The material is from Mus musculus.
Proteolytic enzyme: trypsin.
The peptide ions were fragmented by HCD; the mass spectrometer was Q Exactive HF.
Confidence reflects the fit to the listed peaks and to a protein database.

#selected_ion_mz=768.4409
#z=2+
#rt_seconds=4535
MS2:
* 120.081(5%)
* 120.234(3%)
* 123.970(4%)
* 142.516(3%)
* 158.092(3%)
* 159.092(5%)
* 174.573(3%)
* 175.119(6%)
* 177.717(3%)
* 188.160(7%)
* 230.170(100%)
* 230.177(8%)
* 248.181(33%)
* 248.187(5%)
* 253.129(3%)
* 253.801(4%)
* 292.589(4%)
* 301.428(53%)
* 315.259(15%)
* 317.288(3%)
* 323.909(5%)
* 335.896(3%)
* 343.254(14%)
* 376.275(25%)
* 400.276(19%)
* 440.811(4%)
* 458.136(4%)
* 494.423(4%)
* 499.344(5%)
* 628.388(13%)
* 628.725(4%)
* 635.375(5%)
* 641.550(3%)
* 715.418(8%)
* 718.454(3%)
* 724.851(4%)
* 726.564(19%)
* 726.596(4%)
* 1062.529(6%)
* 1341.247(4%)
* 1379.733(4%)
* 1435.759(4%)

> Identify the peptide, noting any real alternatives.
(tmt)-LGVESWC(cam)VK(tmt)
P(correct): 99%

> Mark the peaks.
230.170	whole tag
376.275	y1
400.276	b2
315.259	a1
343.254	b1
628.388	b4
715.418	b5
499.344	b3
635.375	y3
159.092	imm(W)